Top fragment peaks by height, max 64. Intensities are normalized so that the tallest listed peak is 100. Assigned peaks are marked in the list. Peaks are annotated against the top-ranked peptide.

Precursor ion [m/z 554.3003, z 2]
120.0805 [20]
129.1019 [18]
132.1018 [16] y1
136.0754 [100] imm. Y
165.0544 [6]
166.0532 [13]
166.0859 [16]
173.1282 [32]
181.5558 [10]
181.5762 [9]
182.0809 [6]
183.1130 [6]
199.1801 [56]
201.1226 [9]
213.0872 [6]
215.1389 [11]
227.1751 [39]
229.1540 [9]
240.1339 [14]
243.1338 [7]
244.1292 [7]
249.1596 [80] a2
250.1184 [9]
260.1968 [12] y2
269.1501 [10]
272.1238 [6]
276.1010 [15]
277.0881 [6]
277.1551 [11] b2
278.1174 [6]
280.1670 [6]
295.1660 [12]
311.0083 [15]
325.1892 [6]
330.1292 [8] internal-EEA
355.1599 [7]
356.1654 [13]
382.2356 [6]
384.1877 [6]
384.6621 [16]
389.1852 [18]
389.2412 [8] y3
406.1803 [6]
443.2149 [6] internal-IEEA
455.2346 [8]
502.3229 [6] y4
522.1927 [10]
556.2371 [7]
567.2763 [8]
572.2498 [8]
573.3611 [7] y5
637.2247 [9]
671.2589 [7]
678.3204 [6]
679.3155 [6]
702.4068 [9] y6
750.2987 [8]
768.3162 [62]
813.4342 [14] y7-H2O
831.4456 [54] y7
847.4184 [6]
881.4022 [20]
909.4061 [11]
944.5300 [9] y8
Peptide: YIEEAIEKL
Confidence in the match: secure, 99%
Modified residues: none
Formula: C51H82N10O17
Calculated mass: 1106.5859 Da
Error: +0.1 ppm
Matched intensity: 35%
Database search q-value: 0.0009
Neutral mass: 1106.586 Da
Peptide ends: one end was not made by the enzyme
Order taken from the database: none

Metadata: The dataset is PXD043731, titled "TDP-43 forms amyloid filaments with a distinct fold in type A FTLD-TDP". The sample under study is from Homo sapiens. Proteins were proteolysed with chymotrypsin. Setup: Orbitrap Eclipse, HCD.